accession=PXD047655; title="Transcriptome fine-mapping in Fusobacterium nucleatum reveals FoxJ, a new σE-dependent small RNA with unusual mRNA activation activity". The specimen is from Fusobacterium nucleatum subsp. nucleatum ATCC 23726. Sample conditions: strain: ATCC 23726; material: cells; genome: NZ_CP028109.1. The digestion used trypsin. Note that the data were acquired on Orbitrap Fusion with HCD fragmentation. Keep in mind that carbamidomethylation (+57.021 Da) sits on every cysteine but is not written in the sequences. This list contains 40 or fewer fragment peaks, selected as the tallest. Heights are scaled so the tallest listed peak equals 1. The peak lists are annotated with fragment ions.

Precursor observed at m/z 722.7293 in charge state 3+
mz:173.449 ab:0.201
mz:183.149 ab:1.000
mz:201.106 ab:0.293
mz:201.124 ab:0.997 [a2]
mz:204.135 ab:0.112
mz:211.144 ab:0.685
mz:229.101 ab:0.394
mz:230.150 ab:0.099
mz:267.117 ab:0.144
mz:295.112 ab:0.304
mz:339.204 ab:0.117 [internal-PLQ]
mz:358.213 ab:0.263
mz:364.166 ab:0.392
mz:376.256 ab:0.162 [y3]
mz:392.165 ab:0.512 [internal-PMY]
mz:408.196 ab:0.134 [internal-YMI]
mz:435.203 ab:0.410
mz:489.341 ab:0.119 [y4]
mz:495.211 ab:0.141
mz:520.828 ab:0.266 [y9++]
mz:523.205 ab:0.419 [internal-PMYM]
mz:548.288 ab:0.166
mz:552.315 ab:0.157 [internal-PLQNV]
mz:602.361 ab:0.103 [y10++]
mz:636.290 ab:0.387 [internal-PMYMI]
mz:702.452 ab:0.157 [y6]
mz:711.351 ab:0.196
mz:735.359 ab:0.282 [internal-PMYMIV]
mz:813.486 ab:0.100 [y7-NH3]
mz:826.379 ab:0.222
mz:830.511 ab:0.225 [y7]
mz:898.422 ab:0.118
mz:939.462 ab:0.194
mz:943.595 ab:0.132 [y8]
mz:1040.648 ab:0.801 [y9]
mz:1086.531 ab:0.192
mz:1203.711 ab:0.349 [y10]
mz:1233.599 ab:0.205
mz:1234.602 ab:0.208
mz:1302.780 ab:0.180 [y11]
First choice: DIPMYMIVYPLQNVITKK (prob. 90%)
Elemental formula: C101H164N22O26S2
Error: +1.5 ppm
Matched intensity: 49%
Neutral mass: 2165.166 Da